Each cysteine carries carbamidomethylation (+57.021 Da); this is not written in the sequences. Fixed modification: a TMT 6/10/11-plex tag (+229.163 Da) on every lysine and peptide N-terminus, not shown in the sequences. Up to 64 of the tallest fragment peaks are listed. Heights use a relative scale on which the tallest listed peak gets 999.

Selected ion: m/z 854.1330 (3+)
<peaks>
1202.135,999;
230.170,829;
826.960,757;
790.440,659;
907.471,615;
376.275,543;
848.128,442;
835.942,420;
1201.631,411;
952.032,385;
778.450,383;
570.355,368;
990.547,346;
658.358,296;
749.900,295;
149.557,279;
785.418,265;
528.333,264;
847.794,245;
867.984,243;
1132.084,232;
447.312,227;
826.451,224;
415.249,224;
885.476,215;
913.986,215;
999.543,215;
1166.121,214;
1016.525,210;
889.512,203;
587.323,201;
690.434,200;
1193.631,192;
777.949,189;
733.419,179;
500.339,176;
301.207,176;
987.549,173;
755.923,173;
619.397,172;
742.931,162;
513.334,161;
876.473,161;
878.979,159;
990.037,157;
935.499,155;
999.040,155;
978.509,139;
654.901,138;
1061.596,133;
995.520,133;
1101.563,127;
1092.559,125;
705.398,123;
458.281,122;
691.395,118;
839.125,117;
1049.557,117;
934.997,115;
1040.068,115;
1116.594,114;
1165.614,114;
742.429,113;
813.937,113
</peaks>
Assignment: VEEAPAPAEEFKVEEAK
P(correct): 90%
PTMs: only the fixed ones | Precursor error: -10.5 ppm | Share of listed intensity explained: 23% | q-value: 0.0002 | Measured neutral mass: 2559.377 Da | Order not fixed by the main ion series: P5-A6, P7-E10, F11-K12
What each peak is: 376.28 y1, 447.31 y2, 705.40 y4, 654.90 y7(2+), 867.98 y11(2+), 952.03 y13(2+), 987.55 y14(2+), 1116.59 y16(2+), 458.28 b2, 587.32 b3, 658.36 b4, 826.45 b6, 878.98 b12(2+), 230.17 cleaved tag

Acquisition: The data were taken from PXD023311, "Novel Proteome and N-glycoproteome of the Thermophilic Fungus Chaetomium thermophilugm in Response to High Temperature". In terms of species, the sample is from Thermochaetoides thermophila. The sample: strain: CGMCC 3.17990; material: mycelium; medium: CCM medium; time: 3 days growth; temperature: 30, 50 and 55 °C mixed in one TMT set; fraction: 3. The digest was prepared with trypsin. Fragment spectra were generated by HCD and measured on Q Exactive Plus.